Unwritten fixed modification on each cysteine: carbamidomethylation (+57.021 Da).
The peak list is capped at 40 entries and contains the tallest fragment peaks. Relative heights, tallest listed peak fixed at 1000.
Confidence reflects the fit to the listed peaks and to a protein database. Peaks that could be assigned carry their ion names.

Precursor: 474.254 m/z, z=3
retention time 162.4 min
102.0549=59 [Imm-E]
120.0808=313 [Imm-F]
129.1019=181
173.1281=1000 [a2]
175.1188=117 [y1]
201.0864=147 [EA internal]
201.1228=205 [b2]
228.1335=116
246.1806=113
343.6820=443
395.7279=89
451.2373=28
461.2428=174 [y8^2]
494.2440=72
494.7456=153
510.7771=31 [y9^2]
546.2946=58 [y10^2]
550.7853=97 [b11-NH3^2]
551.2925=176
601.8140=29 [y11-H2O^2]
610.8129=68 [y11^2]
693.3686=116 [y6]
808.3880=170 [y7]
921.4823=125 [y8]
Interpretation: SLEAVLDGFKGER
Confidence: 0.99
Modified residues: none; Bond coverage: 7 of 12; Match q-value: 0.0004; From protein: Chromosome partitioning protein ParA (PP_0693, Q88Q05); Protein's organism: Pseudomonas putida

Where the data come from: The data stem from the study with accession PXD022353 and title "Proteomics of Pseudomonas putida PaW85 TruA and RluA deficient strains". Sample organism: Pseudomonas putida KT2440. Conditions of this sample: strain: PaW85 (KT2440 isogenic); material: whole cells; genotype: wild type; medium: M9 glucose + casamino acids; time: mid-log phase. Proteins were cut into peptides with trypsin. Instrument = LTQ Orbitrap XL.